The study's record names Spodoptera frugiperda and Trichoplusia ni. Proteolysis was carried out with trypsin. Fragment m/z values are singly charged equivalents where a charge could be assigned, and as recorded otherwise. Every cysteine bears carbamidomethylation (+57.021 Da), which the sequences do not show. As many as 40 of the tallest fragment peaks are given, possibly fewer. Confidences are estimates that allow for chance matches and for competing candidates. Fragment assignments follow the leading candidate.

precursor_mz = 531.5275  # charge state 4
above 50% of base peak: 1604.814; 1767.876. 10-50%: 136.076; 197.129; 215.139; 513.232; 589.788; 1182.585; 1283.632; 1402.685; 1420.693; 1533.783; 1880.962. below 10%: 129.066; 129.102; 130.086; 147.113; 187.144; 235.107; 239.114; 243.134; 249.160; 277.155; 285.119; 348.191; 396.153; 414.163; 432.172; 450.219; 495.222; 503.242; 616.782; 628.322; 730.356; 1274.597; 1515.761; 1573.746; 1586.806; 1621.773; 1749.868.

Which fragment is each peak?
129.102 -> y1-H2O, 130.086 -> y1-NH3, 136.076 -> imm. Y, 147.113 -> y1, 215.139 -> a2, 235.107 -> internal YA, 239.114 -> internal HT, 243.134 -> b2, 249.160 -> internal IY-CO, 277.155 -> internal IY, 348.191 -> internal IYA, 450.219 -> y4, 1182.585 -> y10, 1283.632 -> y11, 1402.685 -> y12-H2O, 1420.693 -> y12, 1515.761 -> y13-H2O, 1533.783 -> y13, 1586.806 -> y14-H2O, 1604.814 -> y14, 1749.868 -> y15-H2O, 1767.876 -> y15, 1880.962 -> y16

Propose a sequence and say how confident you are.
EIIYALHTHNIRPDSTDK
Estimated probability: 99%